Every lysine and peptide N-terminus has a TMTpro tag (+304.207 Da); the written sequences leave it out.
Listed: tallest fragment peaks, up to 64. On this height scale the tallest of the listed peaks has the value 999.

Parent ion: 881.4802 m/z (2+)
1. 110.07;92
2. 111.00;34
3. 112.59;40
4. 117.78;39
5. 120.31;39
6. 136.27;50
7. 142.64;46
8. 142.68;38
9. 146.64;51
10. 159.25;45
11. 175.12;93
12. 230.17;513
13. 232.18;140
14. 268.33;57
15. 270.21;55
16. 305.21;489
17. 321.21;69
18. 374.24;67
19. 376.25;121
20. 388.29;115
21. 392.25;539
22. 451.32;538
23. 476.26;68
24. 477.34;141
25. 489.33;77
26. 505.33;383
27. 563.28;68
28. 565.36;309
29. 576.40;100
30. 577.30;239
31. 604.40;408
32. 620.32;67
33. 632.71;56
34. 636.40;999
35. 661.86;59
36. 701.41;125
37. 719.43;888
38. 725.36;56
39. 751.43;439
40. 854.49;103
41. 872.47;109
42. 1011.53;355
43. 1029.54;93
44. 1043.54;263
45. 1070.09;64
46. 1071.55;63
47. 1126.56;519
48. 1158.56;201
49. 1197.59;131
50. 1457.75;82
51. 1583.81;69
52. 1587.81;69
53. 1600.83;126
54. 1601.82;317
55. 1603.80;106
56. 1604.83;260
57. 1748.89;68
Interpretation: SLVDYEN(+0.98)ANK
Probability correct: 99%
Other candidates: -
PTMs: deamidation on N7 | Elemental formula: C65[13C]14H126N14[15N]4O26 | Mass error: +0.9 ppm | Explained intensity: 65% | Backbone bonds with an ion: 8 of 9 | Source protein: Sorting nexin-6 (Snx6, Q6P8X1) | Protein positions: 316-325 | Protein's organism: Mus musculus | Observed mass: 1760.946 Da
Ions assigned: 305.21 (intact tag), 392.25 (b1), 451.32 (y1), 477.34 (a2), 505.33 (b2), 565.36 (y2), 576.40 (a3), 604.40 (b3), 636.40 (y3), 701.41 (b4-H2O), 719.43 (b4), 751.43 (y4), 872.47 (p-H2O++), 1011.53 (b6), 1043.54 (y6), 1126.56 (b7), 1158.56 (y7), 1197.59 (b8)

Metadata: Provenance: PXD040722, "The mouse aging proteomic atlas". The sample was obtained from Mus musculus. Protein cleavage by trypsin. Analysis was carried out on Orbitrap Fusion Lumos.